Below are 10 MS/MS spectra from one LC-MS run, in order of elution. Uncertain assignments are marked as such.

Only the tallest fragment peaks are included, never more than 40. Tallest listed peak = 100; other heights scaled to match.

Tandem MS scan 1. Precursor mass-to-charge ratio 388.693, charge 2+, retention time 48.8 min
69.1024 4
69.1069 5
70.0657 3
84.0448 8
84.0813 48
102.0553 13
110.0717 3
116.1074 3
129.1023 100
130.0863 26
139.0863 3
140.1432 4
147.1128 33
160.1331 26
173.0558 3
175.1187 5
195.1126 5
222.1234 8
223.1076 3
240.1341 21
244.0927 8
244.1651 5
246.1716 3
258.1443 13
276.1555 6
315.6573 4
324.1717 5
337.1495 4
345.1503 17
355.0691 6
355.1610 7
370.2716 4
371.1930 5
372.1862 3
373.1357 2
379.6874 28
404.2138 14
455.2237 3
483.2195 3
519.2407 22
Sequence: EKDGAEK
Certainty: good
Matched intensity: 76%
Bonds covered: 5 of 6
Annotated peaks: immonium E-H2O (84.0448), immonium K-NH3 (84.0813), a1 (102.0553), y1-H2O (129.1023), y1-NH3 (130.0863), y1 (147.1128), internal DG (173.0558), b2-H2O (240.1341), internal DGA (244.0927), b2 (258.1443), y2 (276.1555), y6-NH3++ (315.6573), y6++ (324.1717), b3-H2O (355.1610), internal KDGA (372.1862), internal DGAE (373.1357), precursor-H2O++ (379.6874), y4 (404.2138), b5-H2O (483.2195), y5 (519.2407)

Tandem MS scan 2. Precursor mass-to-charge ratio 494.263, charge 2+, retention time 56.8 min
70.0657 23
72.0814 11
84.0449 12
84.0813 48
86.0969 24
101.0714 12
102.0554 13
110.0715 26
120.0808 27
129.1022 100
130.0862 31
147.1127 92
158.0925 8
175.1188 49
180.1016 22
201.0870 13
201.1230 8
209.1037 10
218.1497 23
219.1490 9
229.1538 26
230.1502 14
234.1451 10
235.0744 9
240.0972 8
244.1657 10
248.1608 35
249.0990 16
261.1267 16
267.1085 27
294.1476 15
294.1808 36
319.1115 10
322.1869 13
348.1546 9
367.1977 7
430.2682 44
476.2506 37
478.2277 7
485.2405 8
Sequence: unidentified

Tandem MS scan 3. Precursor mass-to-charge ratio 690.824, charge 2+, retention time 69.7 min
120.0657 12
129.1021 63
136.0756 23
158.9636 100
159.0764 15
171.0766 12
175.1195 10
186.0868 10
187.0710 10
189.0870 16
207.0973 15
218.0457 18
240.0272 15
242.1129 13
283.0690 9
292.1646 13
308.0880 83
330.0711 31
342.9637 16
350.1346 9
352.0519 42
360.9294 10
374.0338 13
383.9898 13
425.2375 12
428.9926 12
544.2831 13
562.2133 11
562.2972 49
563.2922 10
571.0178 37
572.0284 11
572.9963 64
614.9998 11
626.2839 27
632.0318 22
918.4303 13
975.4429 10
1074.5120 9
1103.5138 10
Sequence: KM[Oxidation]HYNEGMNIK
Certainty: tentative
Alternatives: KMHYNEGM[Oxidation]NIK [speculative]
The doubt is over which residue is modified.
Annotated peaks for the leading candidate: y1-H2O (129.1021), immonium Y (136.0756), y5 (562.2972)

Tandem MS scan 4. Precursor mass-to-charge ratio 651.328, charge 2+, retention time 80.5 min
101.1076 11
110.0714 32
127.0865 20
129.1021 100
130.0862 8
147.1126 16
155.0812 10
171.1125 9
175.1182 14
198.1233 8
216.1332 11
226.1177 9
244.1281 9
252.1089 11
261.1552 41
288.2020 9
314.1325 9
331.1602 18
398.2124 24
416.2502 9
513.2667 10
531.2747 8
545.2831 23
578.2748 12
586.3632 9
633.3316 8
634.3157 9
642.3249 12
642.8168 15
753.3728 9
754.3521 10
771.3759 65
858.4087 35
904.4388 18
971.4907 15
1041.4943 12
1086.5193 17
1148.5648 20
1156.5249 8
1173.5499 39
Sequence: KAGC[Carbamidomethyl]KNFYWK
Certainty: tentative
Annotated peaks: a1 (101.1076), y1-H2O (129.1021), y1-NH3 (130.0862), y1 (147.1126), b5 (545.2831), b9++ (578.2748), precursor-H2O++ (642.3249), precursor-NH3++ (642.8168), y9-NH3 (1156.5249), y9 (1173.5499)

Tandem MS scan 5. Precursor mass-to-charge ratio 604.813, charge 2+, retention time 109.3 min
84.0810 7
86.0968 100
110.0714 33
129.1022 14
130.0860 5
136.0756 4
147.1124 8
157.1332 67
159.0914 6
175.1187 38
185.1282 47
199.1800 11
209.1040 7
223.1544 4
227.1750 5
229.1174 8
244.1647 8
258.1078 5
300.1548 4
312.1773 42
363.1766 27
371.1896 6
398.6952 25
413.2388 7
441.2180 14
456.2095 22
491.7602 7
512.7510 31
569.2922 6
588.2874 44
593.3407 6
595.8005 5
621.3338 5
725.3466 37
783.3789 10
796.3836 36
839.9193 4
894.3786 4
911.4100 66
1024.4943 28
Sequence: ALDISSSM[Oxidation]LQK
Certainty: tentative
Annotated peaks: immonium K-NH3 (84.0810), immonium L/I (86.0968), y1-H2O (129.1022), y1-NH3 (130.0860), y1 (147.1124), a2 (157.1332), b2 (185.1282), internal LD (229.1174), b3 (300.1548), y7++ (398.6952), b4 (413.2388), y9++ (512.7510), y10++ (569.2922), precursor-H2O++ (595.8005), y7 (796.3836), y9 (1024.4943)

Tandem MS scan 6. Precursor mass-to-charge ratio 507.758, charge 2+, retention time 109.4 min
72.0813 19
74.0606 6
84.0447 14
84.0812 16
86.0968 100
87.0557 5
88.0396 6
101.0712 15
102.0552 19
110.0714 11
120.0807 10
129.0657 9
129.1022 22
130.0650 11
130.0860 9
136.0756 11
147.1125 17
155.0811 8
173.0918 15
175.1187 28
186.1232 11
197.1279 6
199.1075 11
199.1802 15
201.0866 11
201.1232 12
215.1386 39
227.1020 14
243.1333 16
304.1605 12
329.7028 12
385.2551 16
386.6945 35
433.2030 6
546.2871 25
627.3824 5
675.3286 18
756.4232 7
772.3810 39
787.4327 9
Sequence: ELPESHFR
Certainty: speculative
Annotated peaks: immonium E-H2O (84.0447), immonium L/I (86.0968), a1 (102.0552), immonium H (110.0714), immonium F (120.0807), y1 (175.1187), a2 (215.1386), b2 (243.1333), y6++ (386.6945), y4 (546.2871), y5 (675.3286), y6 (772.3810)

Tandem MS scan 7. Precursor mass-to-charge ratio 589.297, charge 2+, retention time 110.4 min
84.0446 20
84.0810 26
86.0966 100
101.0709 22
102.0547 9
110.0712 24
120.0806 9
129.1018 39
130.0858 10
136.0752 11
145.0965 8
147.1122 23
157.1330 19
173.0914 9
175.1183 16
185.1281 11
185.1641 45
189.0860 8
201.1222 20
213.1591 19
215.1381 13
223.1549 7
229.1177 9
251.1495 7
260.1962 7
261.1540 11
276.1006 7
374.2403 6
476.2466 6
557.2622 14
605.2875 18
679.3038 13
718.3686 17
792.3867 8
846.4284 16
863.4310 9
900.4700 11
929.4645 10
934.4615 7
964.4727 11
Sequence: IAM[Oxidation]GLNKDGDK
Certainty: tentative
Annotated peaks: immonium K-NH3 (84.0810), immonium L/I (86.0966), y1-H2O (129.1018), y1-NH3 (130.0858), y1 (147.1122), a2 (157.1330), b2 (185.1281), internal AM[Oxidation]G (276.1006), y8 (846.4284), y9-CH4SO (929.4645)

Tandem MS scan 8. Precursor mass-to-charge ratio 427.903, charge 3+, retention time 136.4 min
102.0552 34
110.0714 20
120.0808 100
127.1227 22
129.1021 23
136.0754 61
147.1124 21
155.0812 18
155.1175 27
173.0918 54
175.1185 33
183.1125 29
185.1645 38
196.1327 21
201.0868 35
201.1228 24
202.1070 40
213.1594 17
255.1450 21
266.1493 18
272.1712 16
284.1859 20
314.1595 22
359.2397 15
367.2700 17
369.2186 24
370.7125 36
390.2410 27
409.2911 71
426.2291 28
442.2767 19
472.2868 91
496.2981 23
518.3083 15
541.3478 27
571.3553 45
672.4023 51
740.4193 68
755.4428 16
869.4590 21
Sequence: none found

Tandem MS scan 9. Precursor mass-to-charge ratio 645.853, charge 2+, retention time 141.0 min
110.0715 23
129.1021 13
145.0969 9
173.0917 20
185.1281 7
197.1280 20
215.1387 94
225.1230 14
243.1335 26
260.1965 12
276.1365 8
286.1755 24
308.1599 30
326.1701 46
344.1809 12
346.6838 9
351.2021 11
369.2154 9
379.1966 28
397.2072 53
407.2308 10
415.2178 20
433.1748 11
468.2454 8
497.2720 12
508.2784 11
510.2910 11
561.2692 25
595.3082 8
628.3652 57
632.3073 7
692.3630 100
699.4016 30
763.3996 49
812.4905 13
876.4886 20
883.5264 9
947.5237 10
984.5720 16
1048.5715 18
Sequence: TALEVEMKELK
Certainty: tentative
Annotated peaks: y1-H2O (129.1021), a2 (145.0969), b2 (173.0917), y2 (260.1965), b3 (286.1755), b4-H2O (397.2072), b4 (415.2178), y7 (876.4886)

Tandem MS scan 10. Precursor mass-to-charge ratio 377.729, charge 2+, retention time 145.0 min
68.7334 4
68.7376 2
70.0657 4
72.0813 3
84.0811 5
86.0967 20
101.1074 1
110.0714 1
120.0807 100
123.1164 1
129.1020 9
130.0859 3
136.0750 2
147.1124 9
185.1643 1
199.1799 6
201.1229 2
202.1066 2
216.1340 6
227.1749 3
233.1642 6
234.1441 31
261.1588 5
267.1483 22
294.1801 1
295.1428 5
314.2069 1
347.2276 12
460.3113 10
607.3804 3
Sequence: none found

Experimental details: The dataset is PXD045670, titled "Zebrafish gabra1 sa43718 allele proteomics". Taxon: Danio rerio. Experimental condition: material: whole brain homogenate. Cleaved with trypsin. Instrument: Q Exactive.